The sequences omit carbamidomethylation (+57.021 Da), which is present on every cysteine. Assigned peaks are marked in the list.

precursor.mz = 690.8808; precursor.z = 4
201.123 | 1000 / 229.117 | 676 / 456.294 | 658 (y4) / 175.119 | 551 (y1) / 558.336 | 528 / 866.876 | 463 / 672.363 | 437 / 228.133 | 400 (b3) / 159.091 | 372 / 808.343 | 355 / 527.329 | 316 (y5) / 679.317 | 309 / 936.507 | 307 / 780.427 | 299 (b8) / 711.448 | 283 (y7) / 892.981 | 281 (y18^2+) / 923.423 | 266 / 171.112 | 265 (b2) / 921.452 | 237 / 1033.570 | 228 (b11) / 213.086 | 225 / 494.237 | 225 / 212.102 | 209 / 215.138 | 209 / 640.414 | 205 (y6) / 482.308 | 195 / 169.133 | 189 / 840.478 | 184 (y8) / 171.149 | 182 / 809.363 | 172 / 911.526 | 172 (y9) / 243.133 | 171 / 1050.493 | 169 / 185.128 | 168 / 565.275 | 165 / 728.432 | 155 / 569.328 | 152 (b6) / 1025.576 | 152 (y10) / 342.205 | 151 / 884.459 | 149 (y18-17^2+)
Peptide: VAGLDLPNPVGLAAGFDKNAEALAPLAR [99%]
Modifications: none | Molecular formula: C124H202N34O37 | Mass error: -1.1 ppm | Bond coverage: 14 of 27 | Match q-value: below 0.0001 | Species: Ruegeria pomeroyi | Order not fixed by the main ion series: V1-A2, L4-L6, P7-N8, P9-V10, L12-K18, P25-A27

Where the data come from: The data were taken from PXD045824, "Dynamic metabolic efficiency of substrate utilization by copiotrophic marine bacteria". Species listed for the study: Alteromonas macleodii and Ruegeria pomeroyi DSS-3. Conditions of this sample: strain: DSS-3; material: cells; medium: glucose + acetate. Digestion of the proteins employed trypsin. Acquisition was done on Orbitrap Fusion.